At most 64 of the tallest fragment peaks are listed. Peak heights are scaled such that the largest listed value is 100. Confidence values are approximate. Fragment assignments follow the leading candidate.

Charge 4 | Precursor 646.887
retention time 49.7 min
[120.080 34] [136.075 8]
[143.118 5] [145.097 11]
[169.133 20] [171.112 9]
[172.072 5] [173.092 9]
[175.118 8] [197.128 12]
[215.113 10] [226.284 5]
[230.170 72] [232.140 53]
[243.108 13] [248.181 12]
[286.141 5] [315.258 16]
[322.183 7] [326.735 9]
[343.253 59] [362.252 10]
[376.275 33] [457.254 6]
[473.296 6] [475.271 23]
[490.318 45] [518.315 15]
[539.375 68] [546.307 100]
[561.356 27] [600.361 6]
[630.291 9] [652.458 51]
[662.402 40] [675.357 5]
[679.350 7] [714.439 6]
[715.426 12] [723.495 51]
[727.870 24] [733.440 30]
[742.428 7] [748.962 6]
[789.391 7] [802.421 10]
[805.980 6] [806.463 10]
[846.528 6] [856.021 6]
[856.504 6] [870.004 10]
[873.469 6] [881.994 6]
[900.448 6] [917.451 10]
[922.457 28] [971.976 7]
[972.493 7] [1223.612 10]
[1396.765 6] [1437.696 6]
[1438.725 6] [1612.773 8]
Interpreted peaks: y1 +K[TMT6plex] = 376.275, y2 +N = 490.318, y3 +A = 561.356, y4 +T = 662.402, y5 +A = 733.440, y6 +L = 846.528, y12++ = 881.994, b1 +[TMT6plex]-I = 343.253, b3 +PV = 539.375, b4 +I = 652.458, b5 +A = 723.495, b10++ = 748.962, b11++ +N = 805.980, b12++ +Q = 870.004, y2-NH3 = 473.296, y5-H2O = 715.426, y9-H2O++ = 714.439, y12-NH3++ = 873.469, a1 = 315.258, internal AV-CO = 143.118, internal AT-CO = 145.097, internal PV-CO = 169.133, internal AV = 171.112, internal AT = 173.092, internal PV = 197.128, internal NQ-CO = 215.113, internal NQ = 243.108, internal AVD = 286.141, whole tag = 230.170
Candidates:
- [TMT6plex]-IPVIAVDSDK[TMT6plex]NQLATANK[TMT6plex] [confident]
PTMs: a TMT 6/10/11-plex tag on the N-terminus, a TMT 6/10/11-plex tag on K10 and a TMT 6/10/11-plex tag on K18
Elemental formula: C106[13C]12H201N26[15N]3O34
Theoretical neutral mass: 2583.5204 Da
Bond coverage: 13 of 17
Protein: Peroxisomal bifunctional enzyme (EHHADH, Q08426)
Order not fixed by the main ion series: P2-V3, D7-K10

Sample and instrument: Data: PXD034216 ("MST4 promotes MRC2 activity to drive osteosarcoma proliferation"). The biological material was derived from Homo sapiens. Recorded for this sample: strain: SaOS-2; material: osteosarcoma cells; tmt mix: MST4 overexpression and empty vector control, three replicates each. The proteins underwent trypsin digestion. Measured on Orbitrap Fusion (HCD).